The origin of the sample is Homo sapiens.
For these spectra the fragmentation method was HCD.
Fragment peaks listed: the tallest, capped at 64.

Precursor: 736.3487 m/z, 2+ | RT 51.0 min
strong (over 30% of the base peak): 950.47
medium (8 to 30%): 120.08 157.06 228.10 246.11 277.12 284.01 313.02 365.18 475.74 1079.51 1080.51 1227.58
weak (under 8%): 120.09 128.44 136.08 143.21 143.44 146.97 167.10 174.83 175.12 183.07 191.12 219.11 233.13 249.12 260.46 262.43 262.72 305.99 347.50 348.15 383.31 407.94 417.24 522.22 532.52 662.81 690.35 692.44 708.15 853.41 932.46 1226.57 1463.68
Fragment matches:
y1 +R 175.12
y3 +LE 417.24
y5 +SW 690.35
y6 +Y 853.41
y7 +P 950.47
y7^2 475.74
y8 +E 1079.51
y9 +F 1226.57
b3 +SSA 246.11
b5 +FE 522.22
y7-H2O 932.46
b2-H2O 157.06
b3-H2O 228.10
int(AF-CO) 191.12
int(AF) 219.11
int(FE-CO) 249.12
int(FE) 277.12
int(AFE) 348.15
immonium F 120.08
immonium Y 136.08
y8 isotope 1080.51
Possible sequences:
#1 SSAFEPYSWLER [99%]
Mass error: +3.3 ppm
Intensity explained: 71%
From protein: Ventral anterior homeobox 2 (VAX2, Q9UIW0)
Location: 266-277
Species: Homo sapiens
Observed mass: 1470.683 Da
Stretches of unproven order: S1-A3, S8-W9, L10-E11